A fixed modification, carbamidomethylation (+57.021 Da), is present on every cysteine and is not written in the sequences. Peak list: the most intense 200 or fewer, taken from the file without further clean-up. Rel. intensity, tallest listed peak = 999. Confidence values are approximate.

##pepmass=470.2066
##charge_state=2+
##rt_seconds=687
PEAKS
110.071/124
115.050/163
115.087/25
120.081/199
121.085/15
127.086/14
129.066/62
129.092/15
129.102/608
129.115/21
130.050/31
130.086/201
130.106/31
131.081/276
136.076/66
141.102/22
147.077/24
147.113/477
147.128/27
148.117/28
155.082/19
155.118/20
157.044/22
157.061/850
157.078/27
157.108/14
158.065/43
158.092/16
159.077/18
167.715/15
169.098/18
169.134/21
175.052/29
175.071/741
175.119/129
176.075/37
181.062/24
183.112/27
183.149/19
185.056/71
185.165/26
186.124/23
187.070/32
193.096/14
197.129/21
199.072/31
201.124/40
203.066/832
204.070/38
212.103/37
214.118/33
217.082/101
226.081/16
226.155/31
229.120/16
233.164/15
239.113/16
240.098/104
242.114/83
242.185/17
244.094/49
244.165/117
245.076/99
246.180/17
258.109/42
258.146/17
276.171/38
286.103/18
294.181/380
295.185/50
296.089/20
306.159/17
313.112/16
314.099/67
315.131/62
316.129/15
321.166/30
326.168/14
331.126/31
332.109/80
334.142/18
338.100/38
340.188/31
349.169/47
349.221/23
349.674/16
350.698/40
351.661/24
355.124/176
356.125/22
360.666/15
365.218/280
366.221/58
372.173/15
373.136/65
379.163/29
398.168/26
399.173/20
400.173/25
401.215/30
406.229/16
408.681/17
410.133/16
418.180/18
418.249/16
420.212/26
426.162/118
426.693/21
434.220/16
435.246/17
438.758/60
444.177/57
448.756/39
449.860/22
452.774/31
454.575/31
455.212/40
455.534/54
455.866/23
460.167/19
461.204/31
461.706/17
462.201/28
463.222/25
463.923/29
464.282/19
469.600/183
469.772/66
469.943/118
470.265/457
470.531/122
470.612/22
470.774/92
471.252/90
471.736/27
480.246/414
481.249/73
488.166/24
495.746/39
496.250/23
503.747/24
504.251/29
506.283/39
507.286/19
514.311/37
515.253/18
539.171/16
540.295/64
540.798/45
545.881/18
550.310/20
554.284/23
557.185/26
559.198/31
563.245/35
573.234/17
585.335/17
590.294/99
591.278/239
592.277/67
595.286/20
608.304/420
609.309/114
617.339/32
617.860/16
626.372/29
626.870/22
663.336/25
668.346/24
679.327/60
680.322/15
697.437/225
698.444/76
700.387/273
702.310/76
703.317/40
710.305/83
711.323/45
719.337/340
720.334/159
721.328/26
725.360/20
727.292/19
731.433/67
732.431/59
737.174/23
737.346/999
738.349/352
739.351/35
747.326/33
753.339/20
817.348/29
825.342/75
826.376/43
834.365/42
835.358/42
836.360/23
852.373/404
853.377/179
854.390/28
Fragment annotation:
737.346 y6
203.066 b2
175.071 a2
129.102 y1-H2O
147.113 y1
608.304 y5
480.246 y4
852.373 y7
294.181 y2
738.349 y6+i
719.337 y6-H2O
365.218 y3
591.278 y5-NH3
130.086 y1-NH3
120.081 imm. F
853.377 y7+i
355.124 DEQ-H2O internal
720.334 y6-H2O+i
609.309 y5+i
240.098 EQ-H2O internal
217.082 DE-CO internal
590.294 y5-H2O
245.076 DE internal
332.109 b3
481.249 y4+i
185.056 b2-H2O
314.099 b3-H2O
592.277 y5-NH3+i
373.136 DEQ internal
315.131 QDA internal
366.221 y3+i
295.185 y2+i
244.094 QD internal
834.365 y7-H2O
258.109 EQ internal
204.070 b2+i
276.171 y2-H2O
176.075 a2+i
739.351 y6+2i
187.070 DA internal
461.204 parent-H2O²⁺
148.117 y1+i
462.201 QDAF internal
557.185 b5-H2O
463.222 y4-NH3
488.166 DEQD internal
356.125 DEQ-H2O internal+i
426.693 y7²⁺
460.167 b4
159.077 DA-CO internal
334.142 DAF internal
418.180 y7-NH3²⁺
461.706 parent-H2O²⁺+i
121.085 imm. F+i
360.666 y6-NH3²⁺
Peptide candidates:
1. SDEQDAFK: 99%
Calculated monoisotopic mass: 938.3981 Da
Bond coverage: 7 of 7
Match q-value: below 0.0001
Protein match: procollagen-proline 4-dioxygenase (P4ha2, Q5SX75)
Position in protein: 438-445
Order not shown by the fragments: none

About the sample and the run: The sample was sourced from Mus musculus. Sample details: material: primary myoblasts; genotype: floxed control (Tnf flox); time: 2 days differentiation; extract: nuclear protein fraction. The protease used was trypsin. Peptides were fragmented with HCD and the spectra were recorded on Orbitrap Exploris 480.